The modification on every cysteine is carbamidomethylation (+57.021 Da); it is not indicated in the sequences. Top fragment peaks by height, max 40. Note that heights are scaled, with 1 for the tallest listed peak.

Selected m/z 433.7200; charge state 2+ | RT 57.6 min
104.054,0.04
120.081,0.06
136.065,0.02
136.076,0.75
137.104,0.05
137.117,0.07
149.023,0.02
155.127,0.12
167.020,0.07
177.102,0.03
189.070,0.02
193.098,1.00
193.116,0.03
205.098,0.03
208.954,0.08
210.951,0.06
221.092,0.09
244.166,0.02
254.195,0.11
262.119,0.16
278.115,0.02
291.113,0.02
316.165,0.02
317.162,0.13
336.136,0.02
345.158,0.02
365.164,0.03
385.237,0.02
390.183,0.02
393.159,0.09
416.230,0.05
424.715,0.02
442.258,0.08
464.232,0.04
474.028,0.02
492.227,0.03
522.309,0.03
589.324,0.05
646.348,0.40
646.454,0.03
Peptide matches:
#1 GYGFGMVK(+8.01) (99%)
Protein: Non-selective voltage-gated ion channel VDAC3 (VDAC3, Q9Y277); Position in protein: 21-28; Protein's organism: Homo sapiens; Observed mass: 865.425 Da
Peak assignments: 155.13 [y1] | 254.20 [y2] | 385.24 [y3] | 442.26 [y4] | 589.32 [y5] | 646.35 [y6] | 221.09 [b2] | 278.12 [b3] | 137.12 [y1-H2O] | 193.10 [a2] | 424.72 [p-H2O++] | 177.10 [int. GF-CO] | 189.07 [int. GM] | 205.10 [int. GF] | 262.12 [int. GFG] | 336.14 [int. FGM] | 393.16 [int. GFGM] | 104.05 [M immonium] | 120.08 [F immonium] | 136.08 [Y immonium]

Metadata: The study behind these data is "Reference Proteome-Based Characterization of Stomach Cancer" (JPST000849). organism=Homo sapiens. Gastric cancer cell lysates mixed with a heavy SILAC-labelled reference proteome, digested, peptides fractionated, and fractions analysed by LC-MS/MS on a Q Exactive. Conditions of this sample: strain: MKN-45; material: cells; health: stomach cancer; fraction: fraction 7. Protein digestion was performed with trypsin. Instrument = Q Exactive; fragmentation = HCD.